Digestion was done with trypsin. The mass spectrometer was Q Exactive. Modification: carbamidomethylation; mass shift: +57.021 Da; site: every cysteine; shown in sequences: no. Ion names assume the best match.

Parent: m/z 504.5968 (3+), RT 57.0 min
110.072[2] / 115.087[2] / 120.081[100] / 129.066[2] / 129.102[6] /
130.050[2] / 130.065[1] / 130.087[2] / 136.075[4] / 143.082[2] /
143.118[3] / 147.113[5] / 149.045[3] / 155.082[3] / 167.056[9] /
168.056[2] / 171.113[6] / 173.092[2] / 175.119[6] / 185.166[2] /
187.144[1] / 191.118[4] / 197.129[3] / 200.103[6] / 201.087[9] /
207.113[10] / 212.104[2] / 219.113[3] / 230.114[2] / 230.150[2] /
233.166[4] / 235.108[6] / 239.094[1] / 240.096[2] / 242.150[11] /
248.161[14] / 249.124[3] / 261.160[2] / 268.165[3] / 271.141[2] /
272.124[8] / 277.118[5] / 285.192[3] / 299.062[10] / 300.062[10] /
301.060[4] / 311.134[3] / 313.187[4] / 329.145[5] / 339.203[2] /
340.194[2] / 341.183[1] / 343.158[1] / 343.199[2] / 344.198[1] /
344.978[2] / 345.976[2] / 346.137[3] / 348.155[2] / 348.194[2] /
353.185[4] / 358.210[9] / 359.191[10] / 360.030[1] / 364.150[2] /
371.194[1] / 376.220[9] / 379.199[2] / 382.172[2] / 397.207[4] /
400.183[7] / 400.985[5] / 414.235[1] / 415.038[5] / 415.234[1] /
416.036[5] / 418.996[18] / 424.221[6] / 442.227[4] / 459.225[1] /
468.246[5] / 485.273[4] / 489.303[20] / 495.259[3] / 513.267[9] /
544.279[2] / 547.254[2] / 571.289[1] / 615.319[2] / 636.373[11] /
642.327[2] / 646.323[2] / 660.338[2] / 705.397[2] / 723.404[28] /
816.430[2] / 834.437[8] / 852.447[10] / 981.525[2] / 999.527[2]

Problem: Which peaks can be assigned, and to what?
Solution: 147.11 is y1 +K | 248.16 is y2 +T | 376.22 is y3 +Q | 489.30 is y4 +L | 636.37 is y5 +F | 723.40 is y6 +S | 852.45 is y7 +E | 171.11 is b2 +LG | 242.15 is b3 +A | 313.19 is b4 +A | 442.23 is b5 +E | 513.27 is b6 +A | 660.34 is b7 +F | 129.10 is y1-H2O | 130.09 is y1-NH3 | 230.15 is y2-H2O | 358.21 is y3-H2O | 359.19 is y3-NH3 | 705.40 is y6-H2O | 834.44 is y7-H2O | 424.22 is b5-H2O | 495.26 is b6-H2O | 642.33 is b7-H2O | 143.12 is a2 | 285.19 is a4 | 414.24 is a5 | 485.27 is a6 | 115.09 is internal AA-CO | 129.07 is internal GA | 143.08 is internal AA | 173.09 is internal AE-CO | 191.12 is internal AF-CO | 200.10 is internal GAA | 201.09 is internal AE | 207.11 is internal SF-CO | 212.10 is internal QT-H2O | 219.11 is internal AF | 230.11 is internal QT | 233.17 is internal FL-CO | 235.11 is internal SF | 249.12 is internal FE-CO | 261.16 is internal FL | 272.12 is internal AAE | 277.12 is internal FE | 329.15 is internal GAAE | 343.20 is internal LQT | 346.14 is internal FES-H2O | 348.16 is internal EAF | 348.19 is internal SFL | 364.15 is internal FES | 120.08 is imm. F

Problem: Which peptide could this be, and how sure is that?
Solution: LGAAEAFESFLQTK
Est. probability: 99%